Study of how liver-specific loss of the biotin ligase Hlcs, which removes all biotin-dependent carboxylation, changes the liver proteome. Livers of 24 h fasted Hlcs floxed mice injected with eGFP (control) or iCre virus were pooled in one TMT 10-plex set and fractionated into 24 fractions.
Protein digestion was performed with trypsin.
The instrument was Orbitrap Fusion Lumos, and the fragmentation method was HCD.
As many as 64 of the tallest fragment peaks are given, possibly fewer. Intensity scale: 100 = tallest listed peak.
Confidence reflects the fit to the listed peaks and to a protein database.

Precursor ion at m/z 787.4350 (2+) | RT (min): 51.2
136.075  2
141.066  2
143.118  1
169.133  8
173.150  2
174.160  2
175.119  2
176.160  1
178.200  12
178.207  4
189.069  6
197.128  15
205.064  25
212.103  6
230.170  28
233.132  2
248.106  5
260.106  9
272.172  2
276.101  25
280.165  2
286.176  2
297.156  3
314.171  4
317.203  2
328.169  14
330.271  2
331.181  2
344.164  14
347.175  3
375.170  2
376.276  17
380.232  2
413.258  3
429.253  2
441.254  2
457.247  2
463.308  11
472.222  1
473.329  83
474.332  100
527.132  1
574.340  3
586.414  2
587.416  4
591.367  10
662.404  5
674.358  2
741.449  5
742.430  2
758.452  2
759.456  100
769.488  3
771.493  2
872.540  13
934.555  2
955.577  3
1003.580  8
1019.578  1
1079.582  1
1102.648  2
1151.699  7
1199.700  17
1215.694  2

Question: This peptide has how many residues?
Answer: Residues: 13.

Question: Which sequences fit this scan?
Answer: M(+15.99)GAVPVMIPAQSK(+229.16)
Certainty: 0.99
Could also be: none in contention

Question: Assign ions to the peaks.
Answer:
b2-CH4SO 141.066
int(VP-CO) 169.133
int(VP) 197.128
b2 205.064
b3-CH4SO 212.103
tag ion 230.170
a3 248.106
b3 276.101
int(PAQ) 297.156
int(PVM) 328.169
a4 347.175
b4 375.170
y1 376.276
int(PVMI) 441.254
y2 463.308
b5 472.222
y3-NH3 574.340
y3 591.367
y4 662.404
y5-H2O 741.449
y5-NH3 742.430
y5 759.456
y6 872.540
y7 1003.580
y8 1102.648
y9 1199.700

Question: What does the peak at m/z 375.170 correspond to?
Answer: The ion at m/z 375.170 is b4, corresponding to the first 4 residues (MGAV), charge 1+.

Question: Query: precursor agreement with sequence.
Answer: The mass error is -1.0 ppm, as the calculated m/z is 787.4358.

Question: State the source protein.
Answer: Coxsackievirus and adenovirus receptor homolog (Cxadr, P97792), residues 348 to 360.

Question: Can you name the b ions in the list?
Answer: b2, b3, b4 and b5.